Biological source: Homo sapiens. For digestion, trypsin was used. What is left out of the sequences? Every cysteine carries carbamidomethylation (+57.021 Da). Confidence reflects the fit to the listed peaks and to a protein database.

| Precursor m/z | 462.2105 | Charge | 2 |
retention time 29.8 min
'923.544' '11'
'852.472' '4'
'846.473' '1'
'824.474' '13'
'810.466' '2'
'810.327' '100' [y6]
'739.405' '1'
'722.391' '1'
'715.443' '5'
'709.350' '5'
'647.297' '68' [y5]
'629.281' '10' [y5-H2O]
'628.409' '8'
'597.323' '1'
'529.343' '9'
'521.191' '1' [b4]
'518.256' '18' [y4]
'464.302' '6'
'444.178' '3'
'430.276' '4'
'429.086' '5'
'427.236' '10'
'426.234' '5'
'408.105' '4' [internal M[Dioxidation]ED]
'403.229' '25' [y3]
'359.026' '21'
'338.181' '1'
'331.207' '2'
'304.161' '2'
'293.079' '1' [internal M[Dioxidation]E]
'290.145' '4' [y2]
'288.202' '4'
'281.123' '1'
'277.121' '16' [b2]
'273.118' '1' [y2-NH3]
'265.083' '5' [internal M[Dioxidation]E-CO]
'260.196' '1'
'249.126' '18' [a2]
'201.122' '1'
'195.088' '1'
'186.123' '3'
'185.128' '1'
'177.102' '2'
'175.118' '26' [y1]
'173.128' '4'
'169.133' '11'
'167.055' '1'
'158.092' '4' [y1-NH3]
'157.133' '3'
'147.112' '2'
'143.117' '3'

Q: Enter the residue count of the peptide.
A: 7 residues in total.

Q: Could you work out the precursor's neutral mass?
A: Applying (m/z − 1.00728) × 2 yields 922.406 Da.

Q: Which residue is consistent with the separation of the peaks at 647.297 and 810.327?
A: Peak-to-peak difference 163.030; matches methionine (M) with dioxidation, residue mass 163.030.

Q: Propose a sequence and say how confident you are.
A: LM[Dioxidation]EDLDR (confidence 90%)

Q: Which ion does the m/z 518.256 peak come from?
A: m/z 518.256 = y4; the last 4 residues (DLDR), charge 1+.

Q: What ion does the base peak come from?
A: The peak at m/z 810.327 is y6: the last 6 residues (MEDLDR), charge 1+.

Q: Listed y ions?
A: y1, y2, y3, y4, y5 and y6.